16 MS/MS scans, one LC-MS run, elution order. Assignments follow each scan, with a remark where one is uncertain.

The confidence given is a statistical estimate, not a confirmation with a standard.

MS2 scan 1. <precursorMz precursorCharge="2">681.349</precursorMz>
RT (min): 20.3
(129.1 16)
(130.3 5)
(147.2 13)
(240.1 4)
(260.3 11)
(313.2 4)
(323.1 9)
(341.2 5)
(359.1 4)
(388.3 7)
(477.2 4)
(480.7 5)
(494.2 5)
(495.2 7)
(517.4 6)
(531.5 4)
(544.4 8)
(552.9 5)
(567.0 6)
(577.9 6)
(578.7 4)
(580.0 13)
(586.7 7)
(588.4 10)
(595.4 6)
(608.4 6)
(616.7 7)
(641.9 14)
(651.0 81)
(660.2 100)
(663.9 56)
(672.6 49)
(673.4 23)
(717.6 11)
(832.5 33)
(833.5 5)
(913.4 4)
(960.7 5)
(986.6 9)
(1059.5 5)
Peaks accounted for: -
Putative IDs: not identified

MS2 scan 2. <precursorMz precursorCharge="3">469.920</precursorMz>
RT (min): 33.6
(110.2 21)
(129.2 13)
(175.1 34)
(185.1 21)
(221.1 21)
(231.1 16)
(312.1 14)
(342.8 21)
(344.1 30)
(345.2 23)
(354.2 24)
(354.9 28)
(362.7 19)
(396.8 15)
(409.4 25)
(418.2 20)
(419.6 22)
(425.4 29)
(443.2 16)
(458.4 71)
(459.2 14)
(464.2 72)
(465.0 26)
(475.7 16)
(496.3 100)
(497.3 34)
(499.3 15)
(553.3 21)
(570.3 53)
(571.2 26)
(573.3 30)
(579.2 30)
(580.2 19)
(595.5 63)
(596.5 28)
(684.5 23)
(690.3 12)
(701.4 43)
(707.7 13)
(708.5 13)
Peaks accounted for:
175.1,y1 +R
458.4,y4 +IGL
573.3,y5 +D
701.4,y6 +Q
129.2,b2++ +[Carbamyl]-GR
499.3,b4 +EI
570.3,b5 +A
354.2,b6++ +H
418.2,b7++ +Q
475.7,b8++ +D
553.3,b5-NH3
409.4,b7-H2O++
464.2,precursor-H2O+++
459.2,y4 iso1
571.2,b5 iso1
Putative IDs:
1) [Carbamyl]-GREIAHQDIGLR, 40%

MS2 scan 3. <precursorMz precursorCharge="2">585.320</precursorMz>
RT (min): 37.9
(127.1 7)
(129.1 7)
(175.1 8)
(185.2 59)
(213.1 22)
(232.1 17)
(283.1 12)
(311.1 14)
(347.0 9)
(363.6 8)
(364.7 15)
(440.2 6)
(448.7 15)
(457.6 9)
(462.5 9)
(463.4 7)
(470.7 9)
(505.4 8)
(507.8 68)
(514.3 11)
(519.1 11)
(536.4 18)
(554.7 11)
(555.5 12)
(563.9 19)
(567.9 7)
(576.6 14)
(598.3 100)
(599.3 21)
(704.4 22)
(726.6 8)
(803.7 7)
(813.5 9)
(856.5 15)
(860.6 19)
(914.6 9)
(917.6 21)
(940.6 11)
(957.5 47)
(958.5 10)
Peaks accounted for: -
Putative IDs: unidentified

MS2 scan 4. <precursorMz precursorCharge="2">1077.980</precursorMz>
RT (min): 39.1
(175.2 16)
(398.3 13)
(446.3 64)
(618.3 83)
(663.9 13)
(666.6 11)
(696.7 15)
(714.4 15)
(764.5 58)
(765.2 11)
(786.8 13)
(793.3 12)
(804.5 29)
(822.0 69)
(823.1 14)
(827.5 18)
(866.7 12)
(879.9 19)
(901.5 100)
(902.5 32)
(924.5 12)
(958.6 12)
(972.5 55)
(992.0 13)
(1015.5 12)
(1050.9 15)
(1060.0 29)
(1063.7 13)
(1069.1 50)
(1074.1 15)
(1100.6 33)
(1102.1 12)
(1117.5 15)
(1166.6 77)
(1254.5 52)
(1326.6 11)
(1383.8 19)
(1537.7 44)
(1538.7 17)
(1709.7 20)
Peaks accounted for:
175.2,y1 +R
446.3,y4 +LSA
618.3,y6 +GD
804.5,y8 +AD
901.5,y9 +P
972.5,y10 +A
1100.6,y11 +K
1326.6,y13 +PE
663.9,y13++
1383.8,y14 +G
764.5,y16++ +GS
822.0,y17++ +D
992.0,y21++
398.3,b5
1254.5,b14
1537.7,b17 +PAD
1709.7,b19 +GD
1069.1,precursor-H2O++
902.5,y9 iso1
1538.7,b17 iso1
Putative IDs:
1) [Formyl]-SGGPADDGSGPEKAPADGDLSAR, 75%

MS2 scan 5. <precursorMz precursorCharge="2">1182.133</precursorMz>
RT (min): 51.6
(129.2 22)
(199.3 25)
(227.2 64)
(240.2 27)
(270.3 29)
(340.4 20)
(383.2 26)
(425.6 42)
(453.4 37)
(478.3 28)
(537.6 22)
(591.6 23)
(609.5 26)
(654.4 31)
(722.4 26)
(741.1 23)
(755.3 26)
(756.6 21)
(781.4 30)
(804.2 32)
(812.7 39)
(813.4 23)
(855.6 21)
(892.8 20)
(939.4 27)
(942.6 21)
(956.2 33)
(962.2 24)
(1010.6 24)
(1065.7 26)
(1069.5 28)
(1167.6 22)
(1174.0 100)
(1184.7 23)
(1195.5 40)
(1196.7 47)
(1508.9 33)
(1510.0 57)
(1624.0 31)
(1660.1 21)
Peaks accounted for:
939.4,y9
1010.6,y10 +A
1195.5,y12 +GQ
1508.9,y15 +GQK
755.3,y15++
1624.0,y16 +N[Deamidated]
812.7,y16++
956.2,y19++ +SSI
1069.5,y21++ +II
227.2,b2 +II
340.4,b3 +I
453.4,b4 +I
855.6,b8
129.2,y1-H2O
609.5,b6-H2O
722.4,b7-H2O
199.3,a2
1174.0,precursor-NH3++
Putative IDs:
1) IIIISSIN[Deamidated]GQKGQAGQTNYSAAK, 85%
Modifications: deamidation on N8; Order not fixed by the main ion series: S5-I7, G9-K11, G12-Q13, G15-K23

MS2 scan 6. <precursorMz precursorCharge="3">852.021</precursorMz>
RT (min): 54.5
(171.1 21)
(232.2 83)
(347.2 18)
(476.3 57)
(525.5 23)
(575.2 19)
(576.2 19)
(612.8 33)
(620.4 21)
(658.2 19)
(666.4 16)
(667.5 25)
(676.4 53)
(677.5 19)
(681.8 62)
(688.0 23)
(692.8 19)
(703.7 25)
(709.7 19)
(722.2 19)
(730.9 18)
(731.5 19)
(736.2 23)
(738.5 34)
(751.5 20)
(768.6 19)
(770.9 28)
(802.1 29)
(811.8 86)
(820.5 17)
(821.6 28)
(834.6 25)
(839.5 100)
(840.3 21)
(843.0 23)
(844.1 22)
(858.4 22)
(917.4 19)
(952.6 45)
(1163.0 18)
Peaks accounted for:
232.2,y2 +GR
347.2,y3 +N[Deamidated]
476.3,y4 +E
676.4,y6 +TV
839.5,y7 +Y
952.6,y8 +I
171.1,b2 +LG
751.5,b7
612.8,b11++
692.8,b12++ +C[Carbamidomethyl]
736.2,b13++ +S
802.1,b14++ +M
858.4,b15++ +I
677.5,y6 iso1
840.3,y7 iso1
Putative IDs:
1) LGAC[Carbamidomethyl]PHDC[Carbamidomethyl]PDTC[Carbamidomethyl]SMIYTVEN[Deamidated]GR, 99%
Modifications: carbamidomethylation on C4, carbamidomethylation on C8, carbamidomethylation on C12 and deamidation on N20; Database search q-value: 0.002; Order not fixed by the main ion series: L1-G2, A3-D7, C8-T11, T17-V18, G21-R22

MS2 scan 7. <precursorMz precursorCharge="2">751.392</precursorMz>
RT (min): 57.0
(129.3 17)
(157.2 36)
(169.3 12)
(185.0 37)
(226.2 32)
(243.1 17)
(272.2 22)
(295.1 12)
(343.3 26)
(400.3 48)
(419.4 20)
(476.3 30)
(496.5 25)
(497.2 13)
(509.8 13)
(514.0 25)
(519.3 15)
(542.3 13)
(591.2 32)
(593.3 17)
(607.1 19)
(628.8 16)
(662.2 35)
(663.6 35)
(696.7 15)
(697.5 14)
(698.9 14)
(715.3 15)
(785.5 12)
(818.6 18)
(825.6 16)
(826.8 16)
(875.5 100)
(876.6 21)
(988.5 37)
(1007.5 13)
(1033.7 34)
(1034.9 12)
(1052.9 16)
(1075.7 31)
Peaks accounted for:
272.2,y2 +PR
419.4,y3 +F
476.3,y4 +G
591.2,y5 +N[Deamidated]
662.2,y6 +A
818.6,y8 +GV
875.5,y9 +G
988.5,y10 +L
1075.7,y11 +S
185.0,b2 +AI
497.2,b5-NH3
157.2,a2
876.6,y9 iso1
Putative IDs:
1) AINQSLGGVAN[Deamidated]GFPR, 98%
Modifications: deamidation on N11; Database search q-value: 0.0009; Protein's organism: Methylorubrum extorquens; Order not fixed by the main ion series: A1-I2, N3-Q4, G8-V9, P14-R15

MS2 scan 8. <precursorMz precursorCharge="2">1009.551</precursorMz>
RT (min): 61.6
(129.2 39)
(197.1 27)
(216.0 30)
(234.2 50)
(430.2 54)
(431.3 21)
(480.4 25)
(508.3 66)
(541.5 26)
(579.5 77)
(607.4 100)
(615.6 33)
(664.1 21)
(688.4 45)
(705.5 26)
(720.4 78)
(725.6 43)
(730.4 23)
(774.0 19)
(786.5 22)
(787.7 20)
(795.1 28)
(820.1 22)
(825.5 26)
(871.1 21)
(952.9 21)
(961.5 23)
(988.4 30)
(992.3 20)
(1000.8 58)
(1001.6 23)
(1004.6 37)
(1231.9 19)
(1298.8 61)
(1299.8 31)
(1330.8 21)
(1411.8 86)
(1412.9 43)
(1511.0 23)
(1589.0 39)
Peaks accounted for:
234.2,y2 +SK
430.2,y4 +PV
688.4,y6 +EE
1298.8,y12
1411.8,y13 +L
1511.0,y14 +V
508.3,b4
607.4,b5 +V
720.4,b6 +L
1004.6,b9 +GQV
1231.9,b11 +QV
1330.8,b12 +V
730.4,b13++ +E
1589.0,b14 +E
795.1,b14++
129.2,a1
480.4,a4
1000.8,precursor-H2O++
431.3,y4 iso1
1299.8,y12 iso1
1412.9,y13 iso1
Putative IDs:
1) [Carbamidomethyl]-VVDHVLGQVQVVEEPVSK, 55%

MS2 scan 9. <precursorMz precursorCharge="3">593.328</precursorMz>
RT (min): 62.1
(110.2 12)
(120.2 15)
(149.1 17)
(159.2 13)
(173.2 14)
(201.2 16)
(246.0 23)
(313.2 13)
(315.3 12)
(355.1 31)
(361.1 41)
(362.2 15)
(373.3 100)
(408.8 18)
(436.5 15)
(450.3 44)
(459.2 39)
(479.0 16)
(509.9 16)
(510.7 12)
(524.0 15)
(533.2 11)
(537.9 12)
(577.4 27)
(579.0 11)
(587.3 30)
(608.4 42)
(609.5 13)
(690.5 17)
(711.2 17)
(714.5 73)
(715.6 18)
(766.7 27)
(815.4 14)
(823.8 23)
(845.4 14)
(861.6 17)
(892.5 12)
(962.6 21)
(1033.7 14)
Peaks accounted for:
714.5,y6
861.6,y7 +F
962.6,y8 +T
1033.7,y9 +A
313.2,b2 +[Carbamyl]-IR
608.4,b5 +PVV
373.3,b6++ +H
408.8,b7++ +A
459.2,b8++ +T
533.2,b9++ +F
450.3,b8-H2O++
524.0,b9-H2O++
587.3,precursor-H2O+++
110.2,imm(H)
120.2,imm(F)
609.5,b5 iso1
715.6,y6 iso1
Putative IDs:
1) [Carbamyl]-IRPVVHATFPLEEAR, 70%

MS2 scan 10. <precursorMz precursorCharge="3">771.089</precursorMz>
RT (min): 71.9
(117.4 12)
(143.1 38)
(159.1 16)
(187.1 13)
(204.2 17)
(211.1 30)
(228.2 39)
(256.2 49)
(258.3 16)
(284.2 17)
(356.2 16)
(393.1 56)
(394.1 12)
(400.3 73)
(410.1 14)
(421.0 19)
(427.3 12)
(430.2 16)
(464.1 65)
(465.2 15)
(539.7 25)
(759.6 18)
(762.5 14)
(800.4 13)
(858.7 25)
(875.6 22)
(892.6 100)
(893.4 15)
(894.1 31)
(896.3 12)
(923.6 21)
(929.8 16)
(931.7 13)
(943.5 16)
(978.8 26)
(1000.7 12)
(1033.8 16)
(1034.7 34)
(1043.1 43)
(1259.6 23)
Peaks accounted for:
430.2,y4
759.6,y7 +TVE
858.7,y8 +V
929.8,y9 +A
1000.7,y10 +A
800.4,y16++
943.5,y19++ +VDA
978.8,y20++ +A
1043.1,y21++ +Q
228.2,b2 +VQ
356.2,b3 +Q
427.3,b4 +A
211.1,b2-NH3
410.1,b4-NH3
1033.8,b21++ or y21-H2O++
Putative IDs:
1) VQQAVDAGKLDAN[Deamidated]AAVTVEALVK, 90%
Modifications: deamidation on N13; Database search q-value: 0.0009; Protein's organism: Methylorubrum extorquens; Order not fixed by the main ion series: V1-Q2, V5-A7, G8-N13, T17-E19, A20-K23

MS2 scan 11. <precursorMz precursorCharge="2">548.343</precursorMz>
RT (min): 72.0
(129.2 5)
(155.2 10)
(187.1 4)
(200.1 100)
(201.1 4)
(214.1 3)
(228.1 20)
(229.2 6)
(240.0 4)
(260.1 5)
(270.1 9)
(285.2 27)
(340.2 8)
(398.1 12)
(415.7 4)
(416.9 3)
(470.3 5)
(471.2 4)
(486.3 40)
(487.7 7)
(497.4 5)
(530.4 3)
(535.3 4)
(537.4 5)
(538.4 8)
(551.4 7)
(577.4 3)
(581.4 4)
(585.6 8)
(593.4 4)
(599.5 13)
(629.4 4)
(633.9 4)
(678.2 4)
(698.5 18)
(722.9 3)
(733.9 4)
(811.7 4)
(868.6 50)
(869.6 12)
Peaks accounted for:
260.1,y2 +LK
486.3,y4 +PE
599.5,y5 +L
698.5,y6 +V
811.7,y7 +L
868.6,y8 +G
228.1,b2 +[Carbamidomethyl]-AV
285.2,b3 +G
398.1,b4 +L
497.4,b5 +V
581.4,y5-H2O
200.1,a2
869.6,y8 iso1
Putative IDs:
1) [Carbamidomethyl]-AVGLVLPELK, 65%

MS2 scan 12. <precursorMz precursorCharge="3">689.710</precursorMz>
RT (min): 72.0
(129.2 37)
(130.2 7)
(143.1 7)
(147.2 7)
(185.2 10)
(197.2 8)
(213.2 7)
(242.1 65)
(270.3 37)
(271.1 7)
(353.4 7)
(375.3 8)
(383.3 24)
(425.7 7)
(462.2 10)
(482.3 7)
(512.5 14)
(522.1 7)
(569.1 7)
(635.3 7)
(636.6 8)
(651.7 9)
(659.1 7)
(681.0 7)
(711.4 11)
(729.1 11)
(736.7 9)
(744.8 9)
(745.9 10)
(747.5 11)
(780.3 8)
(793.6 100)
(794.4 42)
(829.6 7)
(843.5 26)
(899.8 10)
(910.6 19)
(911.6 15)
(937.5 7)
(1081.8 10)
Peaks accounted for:
375.3,y3 +SLR
512.5,y4 +H
711.4,y6 +AQ
910.6,y8 +AQ
635.3,y12++
744.8,y14++ +GY
793.6,y15++ +P
899.8,y17++ +IV
270.3,b2 +[Carbamidomethyl]-VI
383.3,b3 +I
482.3,b4 +V
636.6,b6 +PG
129.2,a1
242.1,a2
Putative IDs:
1) [Carbamidomethyl]-VIIVPGYGMAVAQAQHSLR, 70%

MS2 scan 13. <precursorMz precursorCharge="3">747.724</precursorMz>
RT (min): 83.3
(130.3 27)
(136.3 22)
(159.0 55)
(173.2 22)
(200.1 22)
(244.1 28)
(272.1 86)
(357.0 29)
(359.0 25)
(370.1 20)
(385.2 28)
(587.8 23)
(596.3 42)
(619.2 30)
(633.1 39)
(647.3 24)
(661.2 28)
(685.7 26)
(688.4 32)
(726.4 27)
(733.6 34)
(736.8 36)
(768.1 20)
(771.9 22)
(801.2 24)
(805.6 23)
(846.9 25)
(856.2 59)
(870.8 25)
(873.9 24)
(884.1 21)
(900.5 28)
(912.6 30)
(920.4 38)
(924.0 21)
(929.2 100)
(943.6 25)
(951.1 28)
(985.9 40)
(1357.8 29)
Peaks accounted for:
943.6,y8
736.8,y13++
801.2,y14++ +Q
900.5,y16++ +AQ
929.2,y17++ +G
985.9,y18++ +L
159.0,b1 +[Carbamyl]-D
272.1,b2 +L
385.2,b3 +L
244.1,a2
357.0,a3 or y3-NH3
Putative IDs:
1) [Carbamyl]-DLLGAQQVLDSDHFGLDKVK, 35%

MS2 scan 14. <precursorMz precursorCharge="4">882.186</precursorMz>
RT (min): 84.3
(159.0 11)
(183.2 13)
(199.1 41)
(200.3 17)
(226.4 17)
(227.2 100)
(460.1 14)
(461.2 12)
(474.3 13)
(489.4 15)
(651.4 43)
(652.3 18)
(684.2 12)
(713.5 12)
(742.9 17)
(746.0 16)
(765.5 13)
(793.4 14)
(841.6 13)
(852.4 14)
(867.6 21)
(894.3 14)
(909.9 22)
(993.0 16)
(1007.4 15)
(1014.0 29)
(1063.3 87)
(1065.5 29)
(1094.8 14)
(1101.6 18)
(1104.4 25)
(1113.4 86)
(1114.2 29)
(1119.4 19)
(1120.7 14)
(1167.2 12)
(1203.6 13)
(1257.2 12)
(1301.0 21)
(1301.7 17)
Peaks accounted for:
651.4,y6
684.2,y14++
909.9,y18++
1007.4,y20++ +GH
1113.4,y22++ +PN[Deamidated]
1063.3,y31+++
227.2,b2 +LL
1301.7,b12
852.4,y17-H2O++
199.1,a2
894.3,b17-H2O++ or y27-H2O+++
1094.8,y10 or y32-H2O+++
159.0,imm(W)
652.3,y6 iso1
Putative IDs:
1) LLLPDLYVSESAPN[Deamidated]GHPFAHAGGSGSWIGANYAR, 75%
2) LLLPDLYVSESAPNGHPFAHAGGSGSWIGAN[Deamidated]YAR, 10%
Same sequence; the site is what is uncertain.
Protein's organism: Methylorubrum extorquens

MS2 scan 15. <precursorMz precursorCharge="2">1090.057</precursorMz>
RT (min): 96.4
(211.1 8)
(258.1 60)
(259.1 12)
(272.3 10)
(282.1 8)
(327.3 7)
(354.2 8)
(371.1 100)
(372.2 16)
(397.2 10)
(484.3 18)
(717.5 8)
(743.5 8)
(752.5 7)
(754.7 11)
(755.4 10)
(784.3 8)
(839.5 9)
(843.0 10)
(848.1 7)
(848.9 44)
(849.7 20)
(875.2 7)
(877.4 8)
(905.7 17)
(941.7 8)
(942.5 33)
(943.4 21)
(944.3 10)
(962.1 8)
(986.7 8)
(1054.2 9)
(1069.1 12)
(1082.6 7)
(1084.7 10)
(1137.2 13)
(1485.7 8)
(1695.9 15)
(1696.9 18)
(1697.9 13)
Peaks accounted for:
272.3,y2 +PR
717.5,y6
942.5,y8 +PQ
1485.7,y13
743.5,y13++
1695.9,y15 +PL
848.9,y15++
258.1,b2 +[Carbamyl]-DV
371.1,b3 +I
484.3,b4 +L
839.5,y15-H2O++
372.2,b3 iso1
943.4,y8 iso1
1696.9,y15 iso1
Putative IDs:
1) [Carbamyl]-DVILPLADELDPQKGEMPR, 35%

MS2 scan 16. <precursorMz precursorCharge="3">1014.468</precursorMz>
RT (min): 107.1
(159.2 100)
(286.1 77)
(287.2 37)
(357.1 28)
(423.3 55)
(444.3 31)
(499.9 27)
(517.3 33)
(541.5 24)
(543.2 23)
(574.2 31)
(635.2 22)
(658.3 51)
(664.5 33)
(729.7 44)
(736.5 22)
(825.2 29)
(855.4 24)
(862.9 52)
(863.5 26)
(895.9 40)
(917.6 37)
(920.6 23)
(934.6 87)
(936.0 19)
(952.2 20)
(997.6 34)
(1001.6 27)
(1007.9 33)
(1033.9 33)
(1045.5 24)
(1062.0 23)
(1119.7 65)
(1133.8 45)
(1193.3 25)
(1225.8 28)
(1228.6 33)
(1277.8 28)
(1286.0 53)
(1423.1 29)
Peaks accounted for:
517.3,y4
664.5,y5 +F
863.5,y7 +QA
934.6,y8 +A
1277.8,y11 +EN[Deamidated]V
952.2,y17++
635.2,y17+++
1062.0,y19++ +GY
1286.0,y23++
286.1,b3 +DGL
658.3,b6 +WDA
1045.5,b19-H2O++
1033.9,y18++ or y9
159.2,imm(W)
Putative IDs:
1) DGLWDAFNGYHMGQTAEN[Deamidated]VAQAFQLTR, 60%
2) DGLWDAFN[Deamidated]GYHMGQTAENVAQAFQLTR, 15%
3) DGLWDAFNGYHMGQ[Deamidated]TAENVAQAFQLTR, 5%
Same sequence; the site is what is uncertain.

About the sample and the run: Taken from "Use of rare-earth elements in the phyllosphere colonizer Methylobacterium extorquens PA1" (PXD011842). Sample species: Methylorubrum extorquens PA1. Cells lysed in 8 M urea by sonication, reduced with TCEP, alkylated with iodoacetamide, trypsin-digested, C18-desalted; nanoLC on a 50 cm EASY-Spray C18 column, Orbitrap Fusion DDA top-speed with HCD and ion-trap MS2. The proteins underwent trypsin digestion. MS2 spectra: HCD, acquired on Orbitrap Fusion. Fragments were measured at unit resolution, so match them within 0.5 m/z.